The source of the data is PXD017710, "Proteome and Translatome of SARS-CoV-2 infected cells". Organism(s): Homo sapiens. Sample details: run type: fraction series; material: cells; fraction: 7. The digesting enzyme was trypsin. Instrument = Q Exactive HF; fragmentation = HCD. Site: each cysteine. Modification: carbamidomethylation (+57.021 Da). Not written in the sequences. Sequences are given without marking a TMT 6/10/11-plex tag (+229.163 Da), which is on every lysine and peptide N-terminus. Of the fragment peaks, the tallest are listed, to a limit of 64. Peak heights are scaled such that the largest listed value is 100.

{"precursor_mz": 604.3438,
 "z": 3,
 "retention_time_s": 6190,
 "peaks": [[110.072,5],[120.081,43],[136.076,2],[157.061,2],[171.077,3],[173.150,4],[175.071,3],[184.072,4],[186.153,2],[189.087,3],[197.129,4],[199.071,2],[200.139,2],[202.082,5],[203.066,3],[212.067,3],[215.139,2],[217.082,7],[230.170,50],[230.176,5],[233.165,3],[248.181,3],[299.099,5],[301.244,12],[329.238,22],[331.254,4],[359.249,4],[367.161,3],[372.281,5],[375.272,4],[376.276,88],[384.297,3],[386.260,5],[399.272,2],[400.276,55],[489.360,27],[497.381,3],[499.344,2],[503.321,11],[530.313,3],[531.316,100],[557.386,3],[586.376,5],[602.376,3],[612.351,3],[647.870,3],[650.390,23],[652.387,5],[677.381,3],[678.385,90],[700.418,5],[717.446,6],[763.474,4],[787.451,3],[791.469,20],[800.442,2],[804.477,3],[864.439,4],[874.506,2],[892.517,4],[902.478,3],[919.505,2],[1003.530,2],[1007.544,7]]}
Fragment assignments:
376.276 y1 +K
489.360 y2 +I
717.446 y4 +NN
804.477 y5 +S
919.505 y6 +D
329.238 b1 +V
400.276 b2 +A
531.316 b3 +M
678.385 b4 +F
791.469 b5 +L
892.517 b6 +T
1007.544 b7 +D
359.249 y1-NH3
586.376 y3-NH3
700.418 y4-NH3
787.451 y5-NH3
902.478 y6-NH3
1003.530 y7-NH3
874.506 b6-H2O
301.244 a1
372.281 a2
503.321 a3
650.390 a4
763.474 a5
175.071 internal-DS-CO
184.072 internal-SN-H2O
189.087 internal-TD-CO
197.129 internal-LT-H2O
199.071 internal-TD-H2O
202.082 internal-SN
203.066 internal-DS
215.139 internal-LT
217.082 internal-TD
120.081 imm. F
230.170 tag ion
Match: VAMFLTDSNNIK, 0.99
Chemical formula: C75[13C]8H137N17[15N]2O23S
Monoisotopic mass: 1810.0065 Da
Intensity explained: 87%
Bond coverage: 10 of 11
Residues the ladder does not order: none